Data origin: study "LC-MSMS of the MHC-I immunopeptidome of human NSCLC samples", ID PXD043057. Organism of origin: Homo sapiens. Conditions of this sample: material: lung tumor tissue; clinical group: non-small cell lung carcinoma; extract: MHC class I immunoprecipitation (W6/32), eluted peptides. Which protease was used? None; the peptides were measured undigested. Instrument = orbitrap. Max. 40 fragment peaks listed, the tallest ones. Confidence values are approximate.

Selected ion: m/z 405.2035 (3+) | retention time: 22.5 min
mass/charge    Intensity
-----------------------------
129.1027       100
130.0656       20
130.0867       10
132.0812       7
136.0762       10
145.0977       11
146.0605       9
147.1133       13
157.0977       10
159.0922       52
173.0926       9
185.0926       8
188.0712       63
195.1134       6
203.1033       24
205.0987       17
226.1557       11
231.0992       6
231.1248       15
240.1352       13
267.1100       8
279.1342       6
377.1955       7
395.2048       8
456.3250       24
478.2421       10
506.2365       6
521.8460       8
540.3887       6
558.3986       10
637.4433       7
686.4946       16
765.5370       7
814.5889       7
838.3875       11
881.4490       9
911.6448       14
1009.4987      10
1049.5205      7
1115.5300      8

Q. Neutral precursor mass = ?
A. Mass (neutral) 1212.589 Da, computed as (m/z − 1.00728) × 3.

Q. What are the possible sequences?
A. TEKHEKQQW (very strong)

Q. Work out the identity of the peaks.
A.
205.0987,y1 +W
231.0992,b2 +TE
377.1955,b6^2+
881.4490,b7 +Q
1009.4987,b8 +Q
838.3875,y6-NH3
478.2421,b4-H2O
203.1033,a2
395.2048,int EKH
159.0922,imm(W)

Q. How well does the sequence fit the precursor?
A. The expected m/z is 405.2035, making the error -0.1 ppm.

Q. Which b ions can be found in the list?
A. b2, b6, b7 and b8.

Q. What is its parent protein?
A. Arf-GAP with Rho-GAP domain, ANK repeat and PH domain-containing protein 1 (ARAP1, Q96P48), residues 1366 to 1374.